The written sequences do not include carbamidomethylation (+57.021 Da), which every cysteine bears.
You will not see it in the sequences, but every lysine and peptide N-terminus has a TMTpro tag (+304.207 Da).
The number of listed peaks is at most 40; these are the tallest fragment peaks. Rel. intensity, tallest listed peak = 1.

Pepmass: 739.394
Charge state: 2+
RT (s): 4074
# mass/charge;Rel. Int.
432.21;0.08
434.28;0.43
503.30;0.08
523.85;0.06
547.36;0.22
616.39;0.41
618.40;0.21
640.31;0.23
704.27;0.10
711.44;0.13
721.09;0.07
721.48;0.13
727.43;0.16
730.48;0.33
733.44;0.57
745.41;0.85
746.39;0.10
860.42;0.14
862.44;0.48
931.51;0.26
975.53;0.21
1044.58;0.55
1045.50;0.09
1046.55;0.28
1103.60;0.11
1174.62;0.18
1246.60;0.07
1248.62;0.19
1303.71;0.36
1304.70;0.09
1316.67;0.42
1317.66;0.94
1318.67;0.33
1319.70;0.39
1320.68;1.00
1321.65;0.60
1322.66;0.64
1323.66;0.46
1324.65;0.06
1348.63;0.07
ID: ELADELAGAER - very strong, 99%
Formula: C56[13C]7H105N15[15N]2O23; Calculated monoisotopic mass: 1476.7745 Da; Cleavages seen: 10 of 10; Source protein: Carbamoyl phosphate synthase large chain (carB, A0A291Q485); Position in protein: 473-483; Taxon: Streptomyces formicae; Precursor neutral mass: 1476.773 Da
Peak annotations:
ion	m/z
y4	432.21
y5	503.30
y6	616.39
y7	745.41
y8	860.42
y9	931.51
y10	1044.58
b1	434.28
b2	547.36
b3	618.40
b4	733.44
b5	862.44
b6	975.53
b7	1046.55
b8	1103.60
b9	1174.62
b10	1303.71
y7-H2O	727.43
prec-H2O(2+)	730.48
y7 M+1	746.39
y10 M+1	1045.50
b10 M+1	1304.70

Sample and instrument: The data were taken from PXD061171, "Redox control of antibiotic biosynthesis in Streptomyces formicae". The sample was sourced from Streptomyces formicae. Sample details: material: whole-cell biomass; medium: SFM agar; time: 5 days growth. Proteins were digested with trypsin. Fragmentation by CID; spectra measured on Orbitrap Eclipse. Low-resolution MS/MS; allow 0.5 m/z on fragment masses.